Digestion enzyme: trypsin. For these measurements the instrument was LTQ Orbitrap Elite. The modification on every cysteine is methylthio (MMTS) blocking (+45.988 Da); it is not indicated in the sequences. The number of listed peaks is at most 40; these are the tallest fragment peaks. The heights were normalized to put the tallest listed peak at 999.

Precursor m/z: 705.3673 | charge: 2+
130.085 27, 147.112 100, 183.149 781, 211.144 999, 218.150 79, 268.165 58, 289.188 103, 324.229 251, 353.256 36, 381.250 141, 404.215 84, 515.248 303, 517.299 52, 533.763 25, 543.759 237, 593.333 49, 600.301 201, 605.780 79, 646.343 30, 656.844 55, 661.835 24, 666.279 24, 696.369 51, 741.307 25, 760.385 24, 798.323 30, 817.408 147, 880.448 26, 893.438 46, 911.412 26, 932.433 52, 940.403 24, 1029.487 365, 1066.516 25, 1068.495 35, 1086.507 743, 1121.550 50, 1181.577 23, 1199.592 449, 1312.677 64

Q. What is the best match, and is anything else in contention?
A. PLLGPDGNEIDAAK, 99%

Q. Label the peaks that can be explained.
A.
130.085 y1-NH3
147.112 y1
183.149 a2
211.144 b2
218.150 y2
268.165 internal LGP
289.188 y3
324.229 b3
353.256 a4
381.250 b4
404.215 y4
515.248 y10 2+
517.299 y5
543.759 y11 2+
593.333 b6
600.301 y12 2+
646.343 y6
656.844 y13 2+
696.369 prec-H2O 2+
760.385 y7
817.408 y8
893.438 b9
932.433 y9
1029.487 y10
1068.495 y11-H2O
1086.507 y11
1121.550 b11
1181.577 y12-H2O
1199.592 y12
1312.677 y13